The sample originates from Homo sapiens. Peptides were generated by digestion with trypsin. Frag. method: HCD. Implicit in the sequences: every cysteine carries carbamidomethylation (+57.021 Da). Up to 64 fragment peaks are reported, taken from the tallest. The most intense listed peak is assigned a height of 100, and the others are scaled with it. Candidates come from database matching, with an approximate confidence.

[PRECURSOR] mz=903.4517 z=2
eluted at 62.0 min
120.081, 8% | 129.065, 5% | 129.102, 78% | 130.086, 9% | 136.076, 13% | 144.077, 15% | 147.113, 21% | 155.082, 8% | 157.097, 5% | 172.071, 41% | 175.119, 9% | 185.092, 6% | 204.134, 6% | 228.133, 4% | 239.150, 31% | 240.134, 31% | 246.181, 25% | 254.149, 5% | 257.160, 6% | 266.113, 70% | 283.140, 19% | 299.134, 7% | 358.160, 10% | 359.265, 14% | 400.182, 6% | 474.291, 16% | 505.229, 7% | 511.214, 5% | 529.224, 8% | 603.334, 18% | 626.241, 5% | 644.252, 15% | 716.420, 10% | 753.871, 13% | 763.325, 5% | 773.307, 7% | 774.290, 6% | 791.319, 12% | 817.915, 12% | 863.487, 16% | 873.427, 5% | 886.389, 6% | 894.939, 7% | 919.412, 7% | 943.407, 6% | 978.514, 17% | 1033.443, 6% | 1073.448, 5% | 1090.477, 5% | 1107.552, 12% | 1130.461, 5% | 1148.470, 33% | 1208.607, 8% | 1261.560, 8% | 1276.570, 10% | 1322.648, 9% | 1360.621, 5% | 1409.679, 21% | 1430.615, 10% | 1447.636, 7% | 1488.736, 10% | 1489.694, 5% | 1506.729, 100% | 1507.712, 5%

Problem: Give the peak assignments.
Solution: 120.081 (imm. F), 129.102 (y1-H2O), 130.086 (y1-NH3), 144.077 (a1), 147.113 (y1), 157.097 (PS-CO internal), 172.071 (b1), 185.092 (PS internal), 246.181 (y2), 283.140 (b2-NH3), 299.134 (PSN internal), 358.160 (IED internal), 359.265 (y3), 400.182 (PSNT internal), 474.291 (y4), 505.229 (EDFI internal), 529.224 (PSNTE internal), 603.334 (y5), 644.252 (PSNTED internal), 716.420 (y6), 753.871 (y13^2+), 817.915 (y14^2+), 863.487 (y7), 894.939 (prec-NH3^2+), 943.407 (b8), 978.514 (y8), 1073.448 (b9-NH3), 1090.477 (b9), 1107.552 (y9), 1208.607 (y10), 1322.648 (y11), 1409.679 (y12), 1430.615 (b12-NH3), 1447.636 (b12), 1489.694 (y13-NH3), 1506.729 (y13)

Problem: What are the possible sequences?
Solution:
1) (+43.01)-QKPSNTEDFIEDIVK (0.99)